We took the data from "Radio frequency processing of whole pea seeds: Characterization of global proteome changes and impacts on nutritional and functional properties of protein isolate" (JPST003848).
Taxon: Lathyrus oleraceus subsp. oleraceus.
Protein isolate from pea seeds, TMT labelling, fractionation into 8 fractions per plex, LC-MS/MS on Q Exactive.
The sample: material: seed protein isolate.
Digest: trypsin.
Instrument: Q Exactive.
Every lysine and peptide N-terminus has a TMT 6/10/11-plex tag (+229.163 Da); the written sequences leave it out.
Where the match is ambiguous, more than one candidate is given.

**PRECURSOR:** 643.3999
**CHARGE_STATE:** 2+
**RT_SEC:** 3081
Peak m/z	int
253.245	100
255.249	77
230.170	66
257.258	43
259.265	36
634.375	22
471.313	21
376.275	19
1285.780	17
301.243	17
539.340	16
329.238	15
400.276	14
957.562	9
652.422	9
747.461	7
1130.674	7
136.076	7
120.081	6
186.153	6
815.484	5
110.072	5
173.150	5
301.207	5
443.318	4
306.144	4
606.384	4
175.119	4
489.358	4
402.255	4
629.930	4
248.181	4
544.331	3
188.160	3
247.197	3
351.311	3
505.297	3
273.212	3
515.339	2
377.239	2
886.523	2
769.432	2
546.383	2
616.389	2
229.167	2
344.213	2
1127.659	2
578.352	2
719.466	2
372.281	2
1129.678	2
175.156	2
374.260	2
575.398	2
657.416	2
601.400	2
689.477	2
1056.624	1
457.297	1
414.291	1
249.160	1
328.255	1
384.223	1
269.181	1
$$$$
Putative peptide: VAAYIYK [almost certain]
Modified residues: only the fixed ones
Calculated mass: 1284.7848 Da
Intensity explained: 39%
Backbone bonds with an ion: 6 of 6
Measured neutral mass: 1284.785 Da
Labelled peaks: 376.275 y1 | 539.340 y2 | 652.422 y3 | 815.484 y4 | 886.523 y5 | 957.562 y6 | 329.238 b1 | 400.276 b2 | 471.313 b3 | 634.375 b4 | 747.461 b5 | 301.243 a1 | 372.281 a2 | 443.318 a3 | 606.384 a4 | 719.466 a5 | 306.144 int. AAY | 136.076 immonium Y | 230.170 cleaved tag